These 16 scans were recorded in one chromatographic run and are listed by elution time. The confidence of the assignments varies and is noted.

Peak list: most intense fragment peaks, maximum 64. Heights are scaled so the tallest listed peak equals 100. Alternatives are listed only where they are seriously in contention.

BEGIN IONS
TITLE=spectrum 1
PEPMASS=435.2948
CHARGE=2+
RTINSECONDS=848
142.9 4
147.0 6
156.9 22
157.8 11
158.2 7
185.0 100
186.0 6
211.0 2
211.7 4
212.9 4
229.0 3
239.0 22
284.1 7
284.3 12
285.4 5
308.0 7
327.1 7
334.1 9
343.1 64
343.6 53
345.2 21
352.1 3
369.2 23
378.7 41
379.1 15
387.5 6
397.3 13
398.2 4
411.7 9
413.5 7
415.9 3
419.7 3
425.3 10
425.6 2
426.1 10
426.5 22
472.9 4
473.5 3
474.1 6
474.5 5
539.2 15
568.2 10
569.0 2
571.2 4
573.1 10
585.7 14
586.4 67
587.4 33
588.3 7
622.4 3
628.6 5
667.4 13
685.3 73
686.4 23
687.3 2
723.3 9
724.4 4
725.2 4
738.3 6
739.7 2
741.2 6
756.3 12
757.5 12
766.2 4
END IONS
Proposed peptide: IAVLKPTK [99%]
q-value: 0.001
Order taken from the database: none
Fragment assignments: 147.0 (y1); 156.9 (a2); 185.0 (b2); 284.3 (b3); 327.1 (y3-H2O); 343.1 (y6^2+); 345.2 (y3); 378.7 (y7^2+); 397.3 (b4); 398.2 (b4 13C); 426.5 (prec-H2O^2+); 568.2 (y5-H2O); 586.4 (y5); 587.4 (y5 13C); 622.4 (b6); 667.4 (y6-H2O); 685.3 (y6); 686.4 (y6 13C); 723.3 (b7); 724.4 (b7 13C); 756.3 (y7)

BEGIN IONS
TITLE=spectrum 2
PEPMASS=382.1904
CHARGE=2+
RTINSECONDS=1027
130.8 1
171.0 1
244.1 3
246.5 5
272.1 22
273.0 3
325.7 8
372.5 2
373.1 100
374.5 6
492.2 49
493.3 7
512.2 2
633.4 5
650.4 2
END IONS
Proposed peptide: (ac)-AGTPGYR [95%]
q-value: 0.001
Order taken from the database: P4-R7
Fragment assignments: 171.0 (b2); 244.1 (a3); 246.5 (y4^2+); 272.1 (b3); 325.7 (y6^2+); 373.1 (prec-H2O^2+); 492.2 (y4); 493.3 (y4 13C); 633.4 (y6-NH3); 650.4 (y6)

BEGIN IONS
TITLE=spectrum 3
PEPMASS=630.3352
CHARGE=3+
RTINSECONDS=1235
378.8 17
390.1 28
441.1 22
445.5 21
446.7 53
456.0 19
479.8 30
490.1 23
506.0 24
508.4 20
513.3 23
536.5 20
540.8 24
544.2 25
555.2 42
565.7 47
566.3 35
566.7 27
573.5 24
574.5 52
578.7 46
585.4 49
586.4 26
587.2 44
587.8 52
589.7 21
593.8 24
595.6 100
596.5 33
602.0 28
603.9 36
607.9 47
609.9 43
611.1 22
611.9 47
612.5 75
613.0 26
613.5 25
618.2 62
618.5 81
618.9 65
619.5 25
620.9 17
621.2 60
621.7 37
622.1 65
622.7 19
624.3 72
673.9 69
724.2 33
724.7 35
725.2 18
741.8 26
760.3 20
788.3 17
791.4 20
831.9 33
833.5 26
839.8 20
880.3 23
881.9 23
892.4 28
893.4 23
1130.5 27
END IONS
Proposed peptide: EPSKTELLVTGTKDNTR [80%]
Fragment assignments: 390.1 (y3); 446.7 (y8^2+); 540.8 (b10-H2O^2+); 555.2 (y15^3+); 578.7 (b11^2+); 624.3 (prec-H2O^3+); 673.9 (y12^2+); 724.7 (y13^2+); 788.3 (y14^2+); 791.4 (y7); 831.9 (y15^2+); 892.4 (y8)

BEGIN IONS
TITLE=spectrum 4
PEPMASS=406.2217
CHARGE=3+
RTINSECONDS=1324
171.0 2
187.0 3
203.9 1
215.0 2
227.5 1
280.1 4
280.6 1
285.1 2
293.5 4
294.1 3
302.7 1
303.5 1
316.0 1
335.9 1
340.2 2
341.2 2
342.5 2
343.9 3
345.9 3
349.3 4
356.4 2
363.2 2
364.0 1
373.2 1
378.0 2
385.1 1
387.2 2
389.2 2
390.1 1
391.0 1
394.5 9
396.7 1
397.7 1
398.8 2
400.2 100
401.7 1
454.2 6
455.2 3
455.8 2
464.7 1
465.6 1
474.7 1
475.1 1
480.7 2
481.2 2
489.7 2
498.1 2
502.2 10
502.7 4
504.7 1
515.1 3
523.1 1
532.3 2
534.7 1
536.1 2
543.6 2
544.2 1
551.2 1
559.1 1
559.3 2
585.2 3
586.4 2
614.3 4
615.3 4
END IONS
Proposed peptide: EKFQVMLHGK [99%]
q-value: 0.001
Order taken from the database: E1-V5, H8-K10
Fragment assignments: 187.0 (y2-NH3); 341.2 (y3); 400.2 (prec-H2O^3+); 454.2 (y4); 585.2 (y5)

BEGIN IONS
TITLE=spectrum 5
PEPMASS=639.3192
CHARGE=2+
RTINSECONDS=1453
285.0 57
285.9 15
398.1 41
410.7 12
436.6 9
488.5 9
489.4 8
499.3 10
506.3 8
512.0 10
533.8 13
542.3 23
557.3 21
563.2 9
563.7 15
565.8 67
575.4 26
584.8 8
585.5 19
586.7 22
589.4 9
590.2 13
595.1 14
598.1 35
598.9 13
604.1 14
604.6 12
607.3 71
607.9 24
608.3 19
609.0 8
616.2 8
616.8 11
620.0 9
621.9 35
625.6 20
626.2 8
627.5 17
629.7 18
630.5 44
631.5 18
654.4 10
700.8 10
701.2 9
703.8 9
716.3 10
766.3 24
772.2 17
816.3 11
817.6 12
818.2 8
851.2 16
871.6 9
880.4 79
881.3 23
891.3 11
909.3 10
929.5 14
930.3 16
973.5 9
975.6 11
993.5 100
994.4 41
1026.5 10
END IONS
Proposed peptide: FHINLM(ox)NSGTK [99%]
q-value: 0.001
Order taken from the database: L5-M6, N7-S8, G9-K11
Fragment assignments: 285.0 (b2); 398.1 (b3); 506.3 (y5); 512.0 (b4); 565.8 (y10^2+); 607.3 (b5-H2O); 630.5 (prec-H2O^2+); 766.3 (y7); 772.2 (b6); 880.4 (y8); 881.3 (y8 13C); 973.5 (b8); 993.5 (y9); 994.4 (y9 13C)

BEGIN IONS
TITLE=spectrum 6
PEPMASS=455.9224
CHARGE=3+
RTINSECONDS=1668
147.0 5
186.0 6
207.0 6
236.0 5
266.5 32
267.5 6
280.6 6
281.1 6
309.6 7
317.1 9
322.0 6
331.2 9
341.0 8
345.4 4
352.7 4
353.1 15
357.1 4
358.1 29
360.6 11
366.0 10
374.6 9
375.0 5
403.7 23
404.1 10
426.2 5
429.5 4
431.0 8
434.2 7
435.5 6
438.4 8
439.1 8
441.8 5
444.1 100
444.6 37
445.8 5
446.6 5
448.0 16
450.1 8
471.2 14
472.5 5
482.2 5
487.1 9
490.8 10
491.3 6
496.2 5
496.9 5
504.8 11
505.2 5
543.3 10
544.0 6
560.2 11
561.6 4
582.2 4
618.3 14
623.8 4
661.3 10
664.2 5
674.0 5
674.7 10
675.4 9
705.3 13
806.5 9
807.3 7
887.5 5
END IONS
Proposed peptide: GKQFVTSFLPNK [99%]
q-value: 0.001
Order taken from the database: G1-V5, P10-N11
Fragment assignments: 147.0 (y1); 280.6 (b5^2+); 331.2 (b6^2+); 353.1 (y6^2+); 358.1 (y3); 374.6 (b7^2+); 403.7 (y7^2+); 444.1 (y8-H2O^2+ or b4-NH3); 450.1 (prec-H2O^3+); 471.2 (y4); 504.8 (b9^2+); 543.3 (b5-NH3); 560.2 (b5); 618.3 (y5); 661.3 (b6); 705.3 (y6); 806.5 (y7)

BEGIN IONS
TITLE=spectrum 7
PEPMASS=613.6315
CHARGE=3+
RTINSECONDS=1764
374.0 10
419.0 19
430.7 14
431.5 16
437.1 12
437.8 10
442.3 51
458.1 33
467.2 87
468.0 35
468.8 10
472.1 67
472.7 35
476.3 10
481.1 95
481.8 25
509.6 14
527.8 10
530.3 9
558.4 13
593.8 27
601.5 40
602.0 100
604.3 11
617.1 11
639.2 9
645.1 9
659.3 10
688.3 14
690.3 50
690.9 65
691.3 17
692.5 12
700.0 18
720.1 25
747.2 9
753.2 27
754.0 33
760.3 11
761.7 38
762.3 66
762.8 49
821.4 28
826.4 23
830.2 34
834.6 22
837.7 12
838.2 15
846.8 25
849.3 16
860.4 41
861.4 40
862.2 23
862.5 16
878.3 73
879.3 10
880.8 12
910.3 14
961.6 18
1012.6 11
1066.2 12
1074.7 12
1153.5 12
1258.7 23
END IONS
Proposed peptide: GMKPWM(ox)TIGTYDPPTK [50%]; alternatively GM(ox)KPWMTIGTYDPPTK [40%]
The doubt is over which residue is modified.
Fragment assignments for the leading candidate: 442.3 (y4); 481.1 (b8^2+); 509.6 (b9^2+); 690.3 (b12-H2O^2+); 747.2 (b6); 762.3 (y13^2+); 821.4 (y7); 846.8 (b15^2+); 878.3 (y8); 879.3 (y8 13C); 961.6 (b8)

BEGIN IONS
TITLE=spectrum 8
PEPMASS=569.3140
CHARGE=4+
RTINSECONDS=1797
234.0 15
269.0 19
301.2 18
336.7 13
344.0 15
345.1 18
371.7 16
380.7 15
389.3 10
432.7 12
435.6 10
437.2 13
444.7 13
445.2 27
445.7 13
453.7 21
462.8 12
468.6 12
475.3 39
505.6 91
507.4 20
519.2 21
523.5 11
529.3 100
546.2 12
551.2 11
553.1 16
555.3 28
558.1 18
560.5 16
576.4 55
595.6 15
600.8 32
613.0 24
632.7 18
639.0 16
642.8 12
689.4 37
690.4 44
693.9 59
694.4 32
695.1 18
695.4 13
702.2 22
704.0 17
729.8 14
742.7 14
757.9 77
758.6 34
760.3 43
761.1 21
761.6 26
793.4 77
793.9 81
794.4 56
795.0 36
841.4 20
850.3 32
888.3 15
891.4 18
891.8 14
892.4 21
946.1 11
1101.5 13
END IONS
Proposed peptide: KGDIIKENLDPYQAITIQSK [90%]
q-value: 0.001
Order taken from the database: K1-D3, I4-Y12, I17-Q18, S19-K20
Fragment assignments: 234.0 (y2); 301.2 (b3); 345.1 (y3-NH3 or y6^2+); 380.7 (y7^2+); 444.7 (y8^2+); 475.3 (y4); 529.3 (b14^3+); 576.4 (y5); 600.8 (b16^3+); 689.4 (y6); 693.9 (b12^2+); 757.9 (b13^2+); 760.3 (y7); 761.1 (y7 13C); 793.9 (b14^2+); 850.3 (b15^2+); 888.3 (y8)

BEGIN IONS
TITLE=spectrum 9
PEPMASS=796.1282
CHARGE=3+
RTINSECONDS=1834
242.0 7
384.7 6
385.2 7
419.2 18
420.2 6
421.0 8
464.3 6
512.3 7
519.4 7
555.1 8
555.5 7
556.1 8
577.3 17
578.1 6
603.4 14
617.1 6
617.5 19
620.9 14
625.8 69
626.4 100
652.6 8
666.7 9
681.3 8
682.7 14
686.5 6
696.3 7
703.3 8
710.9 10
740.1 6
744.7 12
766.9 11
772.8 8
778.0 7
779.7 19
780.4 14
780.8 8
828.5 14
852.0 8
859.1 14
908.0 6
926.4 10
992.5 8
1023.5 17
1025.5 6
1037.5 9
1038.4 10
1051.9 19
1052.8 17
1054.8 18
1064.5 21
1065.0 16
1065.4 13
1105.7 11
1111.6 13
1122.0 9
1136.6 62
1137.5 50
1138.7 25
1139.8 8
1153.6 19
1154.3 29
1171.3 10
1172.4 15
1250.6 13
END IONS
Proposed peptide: VGKGETVRVPIPPEVGSEPVVIK [99%]
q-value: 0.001
Order taken from the database: V1-K3, G4-V9, P13-V15, G16-S17, P19-V21, I22-K23
Fragment assignments: 242.0 (y2-H2O); 512.3 (b10^2+); 555.5 (y5); 577.3 (y11^2+); 625.8 (y12^2+); 682.7 (y13^2+ or y19^3+); 780.4 (y15^2+ or b15^2+); 828.5 (y8); 852.0 (b17^2+); 926.4 (b9); 1023.5 (b10); 1051.9 (y20^2+); 1064.5 (b21^2+); 1111.6 (b22-H2O^2+); 1136.6 (b11); 1137.5 (b11 13C); 1153.6 (y11); 1250.6 (y12)

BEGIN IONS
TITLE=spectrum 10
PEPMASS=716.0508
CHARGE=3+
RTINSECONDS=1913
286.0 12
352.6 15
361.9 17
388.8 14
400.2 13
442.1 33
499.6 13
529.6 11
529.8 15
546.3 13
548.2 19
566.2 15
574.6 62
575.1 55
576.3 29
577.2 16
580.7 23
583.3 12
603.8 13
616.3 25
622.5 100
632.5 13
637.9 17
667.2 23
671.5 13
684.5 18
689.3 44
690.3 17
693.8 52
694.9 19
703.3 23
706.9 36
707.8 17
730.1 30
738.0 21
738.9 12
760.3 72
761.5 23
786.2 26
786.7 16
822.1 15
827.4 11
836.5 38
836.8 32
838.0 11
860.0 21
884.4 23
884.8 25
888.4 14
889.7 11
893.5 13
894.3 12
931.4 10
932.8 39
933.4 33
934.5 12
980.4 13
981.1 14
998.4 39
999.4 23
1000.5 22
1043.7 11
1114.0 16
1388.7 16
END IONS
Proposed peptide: GDIIKENLDPYQAITIQSK [99%]
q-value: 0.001
Order taken from the database: G1-I3, I4-L8, Q17-K19
Fragment assignments: 286.0 (b3); 361.9 (y3); 442.1 (b8^2+); 499.6 (b9^2+); 548.2 (b10^2+); 574.6 (y10^2+); 632.5 (y11^2+); 689.3 (y6); 690.3 (y6 13C); 693.8 (b12^2+); 760.3 (y7); 761.5 (y7 13C); 786.2 (b14^2+); 827.4 (b15-H2O^2+); 836.5 (b15^2+); 888.4 (y8); 931.4 (y16^2+); 980.4 (b9-H2O); 998.4 (b9); 999.4 (b9 13C)

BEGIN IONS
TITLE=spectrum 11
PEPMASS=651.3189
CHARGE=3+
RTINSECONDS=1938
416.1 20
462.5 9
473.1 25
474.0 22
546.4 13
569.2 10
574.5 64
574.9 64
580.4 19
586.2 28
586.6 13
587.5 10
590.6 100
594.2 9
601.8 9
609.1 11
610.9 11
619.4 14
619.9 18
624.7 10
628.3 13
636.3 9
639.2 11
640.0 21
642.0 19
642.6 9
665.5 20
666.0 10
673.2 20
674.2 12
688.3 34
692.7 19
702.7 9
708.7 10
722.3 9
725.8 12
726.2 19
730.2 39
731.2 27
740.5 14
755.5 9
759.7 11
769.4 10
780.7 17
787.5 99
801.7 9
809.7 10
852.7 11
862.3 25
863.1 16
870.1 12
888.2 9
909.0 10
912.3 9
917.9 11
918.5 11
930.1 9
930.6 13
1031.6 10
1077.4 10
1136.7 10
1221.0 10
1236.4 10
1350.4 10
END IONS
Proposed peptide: GMKPGMSWM(ox)SIGSLGAPTK [45%]; alternatively GM(ox)KPGMSWMSIGSLGAPTK [25%]; alternatively GMKPGM(ox)SWMSIGSLGAPTK [20%]
The doubt is over which residue is modified.
Fragment assignments for the leading candidate: 416.1 (y4); 473.1 (y5); 569.2 (y6-NH3); 586.2 (y6); 673.2 (y7); 730.2 (y8); 740.5 (b14^2+); 759.7 (b15-H2O^2+); 852.7 (b17^2+); 1077.4 (y11)

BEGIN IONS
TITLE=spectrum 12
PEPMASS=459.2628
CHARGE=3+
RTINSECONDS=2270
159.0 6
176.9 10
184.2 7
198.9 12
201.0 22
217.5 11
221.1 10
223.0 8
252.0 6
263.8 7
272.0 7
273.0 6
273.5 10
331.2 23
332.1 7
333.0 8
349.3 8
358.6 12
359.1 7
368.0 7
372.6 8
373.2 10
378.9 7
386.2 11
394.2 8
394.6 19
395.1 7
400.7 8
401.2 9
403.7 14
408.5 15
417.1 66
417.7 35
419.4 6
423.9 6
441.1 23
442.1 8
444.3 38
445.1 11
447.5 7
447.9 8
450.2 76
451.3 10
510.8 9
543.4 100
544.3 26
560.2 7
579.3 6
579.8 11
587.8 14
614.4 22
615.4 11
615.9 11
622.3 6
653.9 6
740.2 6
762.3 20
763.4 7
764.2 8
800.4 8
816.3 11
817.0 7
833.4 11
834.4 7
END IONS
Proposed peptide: SNFINWAVIIAK [99%]
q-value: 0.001
Order taken from the database: S1-N2, F3-N5, A11-K12
Fragment assignments: 159.0 (imm(W)); 331.2 (y3); 372.6 (b6-H2O^2+); 401.2 (y7^2+); 417.1 (b7^2+); 444.3 (y4); 445.1 (y4 13C); 543.4 (y5); 544.3 (y5 13C); 579.8 (b10^2+); 587.8 (y10^2+); 614.4 (y6); 762.3 (b6); 763.4 (b6 13C); 800.4 (y7); 833.4 (b7); 834.4 (b7 13C)

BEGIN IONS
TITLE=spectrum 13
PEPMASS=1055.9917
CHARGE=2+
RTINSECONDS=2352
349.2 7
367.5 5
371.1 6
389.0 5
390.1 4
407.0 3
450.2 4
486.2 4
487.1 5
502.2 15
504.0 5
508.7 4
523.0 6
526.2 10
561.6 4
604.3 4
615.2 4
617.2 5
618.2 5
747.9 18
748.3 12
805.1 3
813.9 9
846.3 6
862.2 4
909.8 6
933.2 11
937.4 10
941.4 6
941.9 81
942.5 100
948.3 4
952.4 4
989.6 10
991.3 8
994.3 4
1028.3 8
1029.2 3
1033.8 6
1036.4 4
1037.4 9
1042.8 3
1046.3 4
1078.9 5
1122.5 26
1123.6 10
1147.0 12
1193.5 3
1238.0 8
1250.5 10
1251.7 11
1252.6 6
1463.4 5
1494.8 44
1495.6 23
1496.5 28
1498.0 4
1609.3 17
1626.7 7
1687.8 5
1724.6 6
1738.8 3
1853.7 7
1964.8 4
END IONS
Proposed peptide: DLPC(cam)MPFGAGQC(cam)FQLEIK [99%]
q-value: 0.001
Order taken from the database: D1-L2, P3-C4, P6-F7, C12-Q14, E16-I17
Fragment assignments: 371.1 (y3-H2O); 389.0 (y3); 486.2 (b4); 502.2 (y4); 617.2 (b5); 747.9 (y13^2+); 933.2 (y16-H2O^2+); 937.4 (y7); 941.9 (y16^2+); 989.6 (y17-H2O^2+ or b9); 1028.3 (b10-H2O); 1029.2 (b10-H2O 13C); 1046.3 (b10); 1122.5 (y9); 1123.6 (y9 13C); 1193.5 (y10); 1250.5 (y11); 1463.4 (b13-H2O); 1494.8 (y13); 1495.6 (y13 13C); 1609.3 (b14); 1964.8 (b17)

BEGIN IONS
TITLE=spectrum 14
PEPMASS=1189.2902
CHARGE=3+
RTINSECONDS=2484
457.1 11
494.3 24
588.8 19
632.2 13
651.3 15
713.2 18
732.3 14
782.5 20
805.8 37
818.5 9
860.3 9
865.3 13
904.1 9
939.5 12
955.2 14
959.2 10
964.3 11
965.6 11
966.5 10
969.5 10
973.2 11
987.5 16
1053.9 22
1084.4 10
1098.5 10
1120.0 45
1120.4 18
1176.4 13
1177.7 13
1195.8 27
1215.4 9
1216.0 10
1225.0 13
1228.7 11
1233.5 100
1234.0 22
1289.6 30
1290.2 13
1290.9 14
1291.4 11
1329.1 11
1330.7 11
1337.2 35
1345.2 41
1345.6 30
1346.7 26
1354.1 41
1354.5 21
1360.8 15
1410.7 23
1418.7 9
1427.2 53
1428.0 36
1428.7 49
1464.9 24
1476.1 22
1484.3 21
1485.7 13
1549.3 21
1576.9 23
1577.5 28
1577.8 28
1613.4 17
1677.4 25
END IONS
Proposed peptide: NVEAGELFQINIDQSSPLFLSSPDGLQVLLHGK [90%]
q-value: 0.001
Order taken from the database: N1-V2, E3-A4, G5-L7, D13-L18, F19-S22, P23-L30, H31-K33
Fragment assignments: 588.8 (y11^2+); 713.2 (b7); 805.8 (y15^2+); 860.3 (b8 or y24^3+); 969.5 (b18-H2O^2+); 1084.4 (b10-NH3); 1120.0 (y21^2+); 1176.4 (y22^2+); 1195.8 (b22^2+); 1215.4 (b11); 1233.5 (y23^2+); 1289.6 (y24^2+); 1354.1 (y25^2+); 1427.2 (y26^2+); 1576.9 (y29^2+); 1613.4 (b30^2+); 1677.4 (y31^2+)

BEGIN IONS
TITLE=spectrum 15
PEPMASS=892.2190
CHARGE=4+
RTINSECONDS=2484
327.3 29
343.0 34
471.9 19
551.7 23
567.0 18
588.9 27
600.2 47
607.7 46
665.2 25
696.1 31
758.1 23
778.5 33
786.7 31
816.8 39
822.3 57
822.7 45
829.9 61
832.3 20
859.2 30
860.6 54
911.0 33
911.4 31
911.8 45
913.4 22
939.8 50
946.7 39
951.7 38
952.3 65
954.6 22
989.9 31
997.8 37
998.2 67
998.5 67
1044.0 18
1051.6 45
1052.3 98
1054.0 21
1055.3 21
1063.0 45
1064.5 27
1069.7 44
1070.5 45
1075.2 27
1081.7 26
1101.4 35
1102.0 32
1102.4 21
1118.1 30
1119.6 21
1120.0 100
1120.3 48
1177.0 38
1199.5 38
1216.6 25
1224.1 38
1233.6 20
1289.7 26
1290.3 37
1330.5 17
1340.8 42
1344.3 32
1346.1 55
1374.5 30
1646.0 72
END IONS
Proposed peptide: NVEAGELFQINIDQSSPLFLSSPDGLQVLLHGK [90%]
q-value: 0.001
Order taken from the database: N1-E6, N11-I12, D13-Q14, P17-F19, L20-S22, P23-G25, L26-K33
Fragment assignments: 551.7 (b10^2+); 588.9 (y11^2+); 600.2 (b6); 665.2 (b12^2+); 822.7 (y23^3+); 860.6 (b8); 911.0 (y17^2+); 913.4 (b17-H2O^2+); 952.3 (y26^3+); 954.6 (y18^2+); 989.9 (y27^3+); 998.2 (y19^2+); 1052.3 (b19^2+); 1120.0 (y21^2+); 1177.0 (y11); 1233.6 (y23^2+); 1289.7 (y24^2+); 1330.5 (b25^2+)

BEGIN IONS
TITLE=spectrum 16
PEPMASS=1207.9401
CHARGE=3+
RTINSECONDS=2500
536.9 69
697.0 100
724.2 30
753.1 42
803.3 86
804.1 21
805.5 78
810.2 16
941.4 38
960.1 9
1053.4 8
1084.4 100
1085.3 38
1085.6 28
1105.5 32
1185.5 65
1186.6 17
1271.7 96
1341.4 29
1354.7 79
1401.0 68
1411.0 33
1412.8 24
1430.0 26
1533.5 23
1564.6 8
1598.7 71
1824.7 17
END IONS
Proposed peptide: GNSGDVAINLPFNLWGNEYYVITPALGPPNQYK [60%]
Fragment assignments: 803.3 (y7); 804.1 (y7 13C); 810.2 (b9-H2O); 941.4 (b10); 1084.4 (y10); 1085.3 (y10 13C); 1105.5 (y19^2+); 1185.5 (y11 or b12); 1341.4 (y23^2+); 1401.0 (b26-H2O^2+); 1430.0 (b27-H2O^2+ or b27-NH3^2+); 1598.7 (b15)

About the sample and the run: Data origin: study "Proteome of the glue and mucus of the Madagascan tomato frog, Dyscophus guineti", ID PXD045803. The specimen is from Dyscophus guineti. The digesting enzyme was trypsin. The instrument used was Q Exactive. MS2 resolution: low (0.5 m/z tolerance).